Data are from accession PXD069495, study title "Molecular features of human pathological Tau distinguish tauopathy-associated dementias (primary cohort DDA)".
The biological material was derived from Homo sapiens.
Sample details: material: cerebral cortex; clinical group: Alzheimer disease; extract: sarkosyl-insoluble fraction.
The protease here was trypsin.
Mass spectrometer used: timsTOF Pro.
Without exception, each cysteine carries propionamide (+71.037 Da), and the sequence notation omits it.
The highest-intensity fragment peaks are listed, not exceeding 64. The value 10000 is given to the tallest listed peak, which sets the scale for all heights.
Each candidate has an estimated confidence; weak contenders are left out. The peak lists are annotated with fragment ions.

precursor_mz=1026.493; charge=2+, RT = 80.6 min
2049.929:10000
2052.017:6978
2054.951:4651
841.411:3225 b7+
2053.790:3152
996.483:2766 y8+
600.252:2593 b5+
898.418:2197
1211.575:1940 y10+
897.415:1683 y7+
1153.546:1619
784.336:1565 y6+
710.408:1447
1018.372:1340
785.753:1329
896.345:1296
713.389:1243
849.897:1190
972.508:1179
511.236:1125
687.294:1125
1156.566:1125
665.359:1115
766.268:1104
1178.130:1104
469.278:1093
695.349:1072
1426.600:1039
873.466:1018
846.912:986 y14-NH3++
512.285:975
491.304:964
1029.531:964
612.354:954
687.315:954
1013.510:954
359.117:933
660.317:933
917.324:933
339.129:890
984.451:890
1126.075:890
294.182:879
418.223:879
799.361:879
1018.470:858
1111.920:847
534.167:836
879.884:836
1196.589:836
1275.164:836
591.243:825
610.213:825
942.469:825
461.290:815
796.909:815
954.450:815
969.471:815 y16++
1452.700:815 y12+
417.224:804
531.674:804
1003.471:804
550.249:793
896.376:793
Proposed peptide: NLDQEQLSQVLDAM[Oxidation]FER (confidence 0.90)
Modifications: oxidation on M14; Molecular formula: C86H138N24O32S; Monoisotopic mass: 2050.9630 Da; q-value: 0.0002; Protein match: cAMP-dependent protein kinase type II-alpha regulatory subunit (PRKAR2A, P13861); Position in protein: 142-158; Order not fixed by the main ion series: L2-E5, Q6-L7, S8-Q9, D12-R17